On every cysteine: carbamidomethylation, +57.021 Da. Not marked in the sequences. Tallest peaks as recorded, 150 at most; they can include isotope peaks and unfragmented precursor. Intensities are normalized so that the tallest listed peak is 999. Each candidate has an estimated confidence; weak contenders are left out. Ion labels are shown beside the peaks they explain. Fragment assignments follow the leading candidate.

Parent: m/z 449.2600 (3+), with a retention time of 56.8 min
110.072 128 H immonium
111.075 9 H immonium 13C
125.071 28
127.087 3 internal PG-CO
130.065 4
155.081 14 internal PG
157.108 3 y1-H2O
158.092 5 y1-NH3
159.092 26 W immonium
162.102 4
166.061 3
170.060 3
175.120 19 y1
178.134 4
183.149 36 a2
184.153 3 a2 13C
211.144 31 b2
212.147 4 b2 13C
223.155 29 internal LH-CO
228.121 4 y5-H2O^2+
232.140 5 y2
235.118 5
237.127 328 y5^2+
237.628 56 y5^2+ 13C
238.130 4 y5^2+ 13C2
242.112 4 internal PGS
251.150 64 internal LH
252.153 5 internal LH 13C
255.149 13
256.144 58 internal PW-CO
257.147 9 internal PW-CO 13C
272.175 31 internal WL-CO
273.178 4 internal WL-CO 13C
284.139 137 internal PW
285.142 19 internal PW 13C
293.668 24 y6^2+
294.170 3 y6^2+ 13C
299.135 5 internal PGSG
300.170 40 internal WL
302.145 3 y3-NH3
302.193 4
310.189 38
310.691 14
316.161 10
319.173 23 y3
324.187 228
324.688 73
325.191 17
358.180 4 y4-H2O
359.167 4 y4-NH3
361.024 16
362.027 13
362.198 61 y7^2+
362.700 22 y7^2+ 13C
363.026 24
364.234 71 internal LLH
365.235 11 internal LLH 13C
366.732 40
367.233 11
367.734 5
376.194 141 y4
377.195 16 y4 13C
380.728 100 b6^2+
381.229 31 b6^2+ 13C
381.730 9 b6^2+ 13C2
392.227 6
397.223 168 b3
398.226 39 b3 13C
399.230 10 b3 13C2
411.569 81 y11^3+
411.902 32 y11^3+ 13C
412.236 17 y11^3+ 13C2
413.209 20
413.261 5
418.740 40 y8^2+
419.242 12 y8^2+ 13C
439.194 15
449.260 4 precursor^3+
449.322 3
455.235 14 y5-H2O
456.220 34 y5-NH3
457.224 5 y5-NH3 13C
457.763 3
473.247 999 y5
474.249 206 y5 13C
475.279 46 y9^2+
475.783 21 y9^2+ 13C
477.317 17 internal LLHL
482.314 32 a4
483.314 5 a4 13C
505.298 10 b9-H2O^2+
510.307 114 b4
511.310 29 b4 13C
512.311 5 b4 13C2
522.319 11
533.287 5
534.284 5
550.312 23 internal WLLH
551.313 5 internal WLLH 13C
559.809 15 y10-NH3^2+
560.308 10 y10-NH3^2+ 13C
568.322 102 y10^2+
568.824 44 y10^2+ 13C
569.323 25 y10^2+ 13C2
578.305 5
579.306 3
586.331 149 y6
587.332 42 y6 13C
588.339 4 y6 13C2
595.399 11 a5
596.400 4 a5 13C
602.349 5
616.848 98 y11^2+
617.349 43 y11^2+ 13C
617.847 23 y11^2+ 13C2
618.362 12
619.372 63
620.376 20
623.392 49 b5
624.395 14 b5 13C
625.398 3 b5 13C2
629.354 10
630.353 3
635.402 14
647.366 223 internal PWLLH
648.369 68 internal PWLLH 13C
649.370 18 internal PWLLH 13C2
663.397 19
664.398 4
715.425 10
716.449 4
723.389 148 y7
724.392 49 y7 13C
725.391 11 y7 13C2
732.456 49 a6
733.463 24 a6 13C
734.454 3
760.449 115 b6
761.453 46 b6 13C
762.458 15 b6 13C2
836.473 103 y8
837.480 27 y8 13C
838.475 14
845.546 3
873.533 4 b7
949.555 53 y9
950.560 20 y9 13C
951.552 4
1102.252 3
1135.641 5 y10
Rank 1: IPWLLHLPGSGR (confidence 99%)
PTMs: none; Chemical formula: C64H100N18O14; Theoretical neutral mass: 1344.7666 Da; Precursor mass error: -6.3 ppm; Explained intensity: 86%; Cleavages seen: 11 of 11; Protein match: Gamma-glutamylaminecyclotransferase (GGACT, Q9BVM4); Protein positions: 50-61; Precursor neutral mass: 1344.758 Da; Order not shown by the fragments: none

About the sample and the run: Sample from Homo sapiens. MS2 fragmentation method: HCD.